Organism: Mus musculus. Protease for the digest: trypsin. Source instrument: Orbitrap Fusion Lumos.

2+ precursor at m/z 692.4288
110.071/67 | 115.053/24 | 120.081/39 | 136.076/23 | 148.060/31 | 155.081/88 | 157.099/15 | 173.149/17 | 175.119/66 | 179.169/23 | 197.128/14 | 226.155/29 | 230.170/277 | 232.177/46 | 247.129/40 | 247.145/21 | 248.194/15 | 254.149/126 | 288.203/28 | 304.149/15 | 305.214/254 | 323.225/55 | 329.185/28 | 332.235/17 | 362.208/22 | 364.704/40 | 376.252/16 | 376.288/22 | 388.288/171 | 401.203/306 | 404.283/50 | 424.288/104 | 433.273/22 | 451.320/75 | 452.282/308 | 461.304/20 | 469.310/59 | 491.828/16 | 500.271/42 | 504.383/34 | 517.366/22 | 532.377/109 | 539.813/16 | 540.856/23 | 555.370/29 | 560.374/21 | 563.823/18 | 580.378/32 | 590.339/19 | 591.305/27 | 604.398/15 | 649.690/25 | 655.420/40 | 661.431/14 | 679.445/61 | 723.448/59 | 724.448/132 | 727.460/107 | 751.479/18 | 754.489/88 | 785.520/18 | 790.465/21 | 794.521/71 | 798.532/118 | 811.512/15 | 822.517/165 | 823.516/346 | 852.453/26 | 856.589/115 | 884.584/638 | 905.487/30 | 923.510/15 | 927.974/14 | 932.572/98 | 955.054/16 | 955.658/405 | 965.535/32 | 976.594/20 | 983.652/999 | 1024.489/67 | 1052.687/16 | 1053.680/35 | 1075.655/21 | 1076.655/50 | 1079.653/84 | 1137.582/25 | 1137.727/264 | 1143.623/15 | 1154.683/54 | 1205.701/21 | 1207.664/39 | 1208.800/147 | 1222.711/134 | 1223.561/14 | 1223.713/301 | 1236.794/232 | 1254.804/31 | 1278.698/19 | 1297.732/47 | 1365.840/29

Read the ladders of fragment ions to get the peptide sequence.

The precursor, m/z 692.4288 with charge state 2+, has neutral mass 1382.843 Da.

y-ion ladder, read starting at the C-terminus, from H2O plus a proton (19.018):
y1 148.060: +129.042 = E
y2 247.129: +99.069 = V
y3 304.149: +57.020 = G
y4 401.203: +97.054 = P
y5 500.271: +99.068 = V
y6 932.572: +432.301 = K(+304.21)
Delta mass, final y ion to intact peptide (MH+): 451.28 = F with the terminal +304.21

b ladder as read from the N-terminus, with a proton (1.007) as the base:
b1 452.282: +451.275 = F with the terminal +304.21
b2 884.584: +432.302 = K(+304.21)
b3 983.652: +99.068 = V
b5 1137.727: +154.075 = a gap that may be G + P (this step gives no order)
b6 1236.794: +99.067 = V
Difference between MH+ less water and the last b ion: 129.05 = E

Record: peptide (tmtpro)-FK(tmtpro)VPGVE, matched; mass 1382.842 Da, calculated.

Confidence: firm, 98%
Ion assignments: 120.081: Imm-F | 148.060: y1 | 155.081: internal PG | 197.128: internal VP | 247.129: y2 | 254.149: internal VPG | 304.149: y3 | 305.214: intact tag | 401.203: y4 | 424.288: a1 | 452.282: b1 | 500.271: y5 | 504.383: internal K(tmtpro)V-28 | 532.377: internal K(tmtpro)V | 540.856: b4^2 | 856.589: a2 | 884.584: b2 | 932.572: y6 | 955.658: a3 | 983.652: b3 | 1137.727: b5 | 1208.800: a6 | 1236.794: b6